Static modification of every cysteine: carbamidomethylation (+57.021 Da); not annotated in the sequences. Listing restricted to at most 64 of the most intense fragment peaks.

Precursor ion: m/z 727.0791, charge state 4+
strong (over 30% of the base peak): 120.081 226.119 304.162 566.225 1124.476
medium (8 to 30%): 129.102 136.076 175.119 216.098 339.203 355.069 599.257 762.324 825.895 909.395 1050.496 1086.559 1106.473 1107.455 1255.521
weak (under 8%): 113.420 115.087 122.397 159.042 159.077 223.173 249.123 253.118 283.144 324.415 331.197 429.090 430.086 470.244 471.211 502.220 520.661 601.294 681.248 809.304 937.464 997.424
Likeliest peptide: DQAHFYFSQMPQIFDKLQDM(+15.99)DER, 0.99
Modifications: oxidation on M20
Precursor error: +0.9 ppm
Share of listed intensity explained: 79%
Organism: Homo sapiens
Assigned peaks:
- imm F, 120.081
- imm Y, 136.076
- y(1), 175.119
- a(2), 216.098
- internal PQ, 226.119
- y(2), 304.162
- internal PQI, 339.203
- internal MPQI, 470.244
- y(4), 566.225
- b(5), 599.257
- y(5), 681.248
- b(6), 762.324
- y(6), 809.304
- y(13)++, 825.895
- b(7), 909.395
- y(8), 1050.496
- b(9)-H2O, 1106.473
- b(9)-NH3, 1107.455
- b(9), 1124.476
- b(10), 1255.521

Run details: Sample species: Homo sapiens. For digestion, trypsin was used. Ion dissociation was performed by HCD.